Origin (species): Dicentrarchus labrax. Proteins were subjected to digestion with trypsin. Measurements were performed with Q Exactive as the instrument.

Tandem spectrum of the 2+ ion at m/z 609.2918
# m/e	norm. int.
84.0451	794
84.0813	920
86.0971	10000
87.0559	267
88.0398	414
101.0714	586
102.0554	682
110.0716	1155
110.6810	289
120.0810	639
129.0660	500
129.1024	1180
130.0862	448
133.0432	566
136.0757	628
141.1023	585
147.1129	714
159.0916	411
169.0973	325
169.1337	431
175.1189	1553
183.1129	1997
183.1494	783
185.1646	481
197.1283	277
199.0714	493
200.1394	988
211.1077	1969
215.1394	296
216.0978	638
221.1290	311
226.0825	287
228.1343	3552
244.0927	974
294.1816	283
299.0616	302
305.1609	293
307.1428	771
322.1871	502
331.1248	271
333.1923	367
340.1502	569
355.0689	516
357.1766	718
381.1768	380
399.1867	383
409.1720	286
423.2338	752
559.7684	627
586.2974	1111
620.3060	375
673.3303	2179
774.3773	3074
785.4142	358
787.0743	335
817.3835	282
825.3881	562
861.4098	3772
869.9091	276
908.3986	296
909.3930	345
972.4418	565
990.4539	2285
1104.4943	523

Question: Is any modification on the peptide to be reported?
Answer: No modifications to list.

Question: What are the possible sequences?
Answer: LNESTSYTFR (99%)

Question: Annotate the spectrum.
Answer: E-H2O immonium = 84.05; L/I immonium = 86.10; N immonium = 87.06; E immonium = 102.06; F immonium = 120.08; Y immonium = 136.08; y1 = 175.12; a2 = 200.14; b2-NH3 = 211.11; internal NE-CO = 216.10; internal NE-H2O = 226.08; b2 = 228.13; internal NE = 244.09; y2-NH3 = 305.16; y2 = 322.19; internal NES = 331.12; b3-NH3 = 340.15; b3 = 357.18; y3 = 423.23; y4 = 586.30; y5 = 673.33; y6 = 774.38; y7 = 861.41; y8-H2O = 972.44; y8 = 990.45; y9 = 1104.49

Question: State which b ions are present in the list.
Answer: b2 and b3.